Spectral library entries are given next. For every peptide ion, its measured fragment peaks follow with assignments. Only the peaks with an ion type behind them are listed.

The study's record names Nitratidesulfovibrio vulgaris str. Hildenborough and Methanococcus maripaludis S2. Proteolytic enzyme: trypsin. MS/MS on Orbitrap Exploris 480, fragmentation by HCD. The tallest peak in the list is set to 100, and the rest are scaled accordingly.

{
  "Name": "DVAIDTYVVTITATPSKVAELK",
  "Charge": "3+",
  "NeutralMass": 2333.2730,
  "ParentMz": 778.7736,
  "data": [[129.102, 11, "y1-H2O"], [136.076, 8, "immonium Y"], [147.113, 6, "y1"], [157.134, 14, "internal-AI-CO"], [185.129, 6, "internal-AI"], [187.108, 100, "a2"], [215.103, 70, "b2"], [260.198, 9, "y2"], [265.120, 4, "internal-TY"], [286.140, 59, "b3"], [300.156, 6, "internal-AID"], [362.136, 8, "internal-DTY-H2O"], [364.185, 5, "internal-TYV"], [371.230, 5, "y3-H2O"], [380.146, 12, "internal-DTY"], [399.225, 5, "b4"], [401.204, 4, "internal-AIDT"], [479.214, 21, "internal-DTYV"], [679.900, 5, "y13++"], [860.496, 8, "y16++"], [871.527, 22, "y8"], [911.026, 10, "y17++"], [959.535, 7, "y18-H2O++"], [968.538, 29, "y18++"], [972.573, 16, "y9"], [1025.088, 10, "y19++"], [1043.613, 18, "y10"], [1060.601, 16, "y20++"], [1144.659, 50, "y11"], [1257.748, 16, "y12"], [1358.791, 31, "y13"], [1457.870, 17, "y14"]]
}
How sure: good

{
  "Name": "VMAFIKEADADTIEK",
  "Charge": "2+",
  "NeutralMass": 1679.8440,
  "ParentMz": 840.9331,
  "data": [[120.081, 33, "immonium F"], [129.102, 53, "y1-H2O"], [130.086, 11, "y1-NH3"], [147.113, 28, "y1"], [191.120, 14, "internal-AF-CO"], [203.122, 31, "a2"], [219.113, 34, "internal-AF"], [231.117, 38, "b2"], [258.145, 12, "y2-H2O"], [276.154, 30, "y2"], [302.153, 65, "b3"], [350.151, 21, "internal-MAF"], [421.227, 42, "a4"], [449.222, 42, "b4"], [490.289, 29, "y4"], [560.280, 16, "y10++"], [562.306, 16, "b5"], [605.310, 29, "y5"], [616.827, 14, "y11++"], [676.351, 27, "y6"], [690.365, 32, "y12++"], [725.876, 33, "y13++"], [791.386, 34, "y7"], [831.935, 23, "prec-H2O++"], [832.422, 12, "prec-NH3++"], [844.403, 12, "y8-H2O"], [862.420, 34, "y8"], [973.446, 19, "y9-H2O"], [991.462, 80, "y9"], [1005.502, 18, "b9"], [1119.552, 100, "y10"], [1191.580, 17, "b11"], [1232.630, 30, "y11"], [1292.632, 21, "b12"], [1379.722, 13, "y12"]]
}
How sure: firm

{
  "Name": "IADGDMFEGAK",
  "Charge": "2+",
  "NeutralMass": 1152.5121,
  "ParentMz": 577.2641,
  "data": [[101.108, 9, "immonium K"], [104.053, 5, "immonium M"], [120.081, 7, "immonium F"], [129.103, 70, "y1-H2O"], [147.114, 5, "y1"], [157.134, 57, "a2"], [185.129, 32, "b2"], [200.140, 6, "y2-H2O"], [275.173, 20, "y3"], [288.085, 5, "internal-DGD"], [300.157, 7, "b3"], [386.205, 4, "y4-H2O"], [404.215, 17, "y4"], [551.286, 16, "y5"], [797.353, 8, "y7"], [854.374, 35, "y8"], [951.387, 5, "y9-H2O"], [969.403, 100, "y9"], [1022.436, 7, "y10-H2O"], [1040.439, 82, "y10"]]
}
How sure: firm